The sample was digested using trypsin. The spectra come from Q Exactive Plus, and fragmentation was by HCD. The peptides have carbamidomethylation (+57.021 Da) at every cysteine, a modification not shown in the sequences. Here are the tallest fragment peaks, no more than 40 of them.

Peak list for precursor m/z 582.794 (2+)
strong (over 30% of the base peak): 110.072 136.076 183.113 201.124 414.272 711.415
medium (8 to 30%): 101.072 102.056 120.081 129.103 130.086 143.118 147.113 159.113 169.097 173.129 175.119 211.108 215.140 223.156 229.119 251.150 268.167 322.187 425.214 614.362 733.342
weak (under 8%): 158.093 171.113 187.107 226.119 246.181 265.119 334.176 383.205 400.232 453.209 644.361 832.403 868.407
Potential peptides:
#1 EVEYTEPAVK: 0.99
Mods: none
Chemical formula: C52H81N11O19
Monoisotopic mass: 1163.5710 Da
Bonds covered: 5 of 9
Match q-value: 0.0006
Precursor neutral mass: 1163.573 Da
Ions assigned: 102.056: a1; 129.103: y1-H2O; 130.086: y1-NH3; 136.076: immonium Y; 147.113: y1; 201.124: a2; 211.108: b2-H2O; 229.119: b2; 246.181: y2; 268.167: internal-PAV; 414.272: y4; 644.361: y6